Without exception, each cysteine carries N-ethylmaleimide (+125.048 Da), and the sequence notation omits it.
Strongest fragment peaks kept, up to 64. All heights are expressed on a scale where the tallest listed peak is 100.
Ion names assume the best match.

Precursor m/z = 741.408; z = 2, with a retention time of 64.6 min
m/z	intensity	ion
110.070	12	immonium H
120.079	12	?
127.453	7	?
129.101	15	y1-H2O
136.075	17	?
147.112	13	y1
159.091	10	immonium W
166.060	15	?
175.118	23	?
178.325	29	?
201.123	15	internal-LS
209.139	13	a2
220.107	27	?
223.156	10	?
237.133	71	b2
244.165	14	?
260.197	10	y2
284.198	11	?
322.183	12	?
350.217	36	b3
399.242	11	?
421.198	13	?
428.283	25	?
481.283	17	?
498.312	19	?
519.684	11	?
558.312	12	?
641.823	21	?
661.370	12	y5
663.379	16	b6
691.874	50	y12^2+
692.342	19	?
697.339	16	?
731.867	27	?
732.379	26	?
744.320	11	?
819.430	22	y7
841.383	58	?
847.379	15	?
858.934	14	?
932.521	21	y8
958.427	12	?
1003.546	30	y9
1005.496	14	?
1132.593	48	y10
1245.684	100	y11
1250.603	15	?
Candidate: VHLEALSAWNTIK (prob. 0.99)
Monoisotopic mass: 1480.8038 Da
Share of listed intensity explained: 48%
Bonds covered: 9 of 12
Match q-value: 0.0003
Observed mass: 1480.801 Da
Residues whose order the peaks leave open: S7-A8, W9-T11

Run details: The study covers Yarrowia lipolytica and Rhodotorula toruloides. The sample: strain: IFO0880; material: cells; method: label-free data-dependent acquisition, Orbitrap Fusion Lumos. The sample was digested using trypsin. Acquired with HCD fragmentation.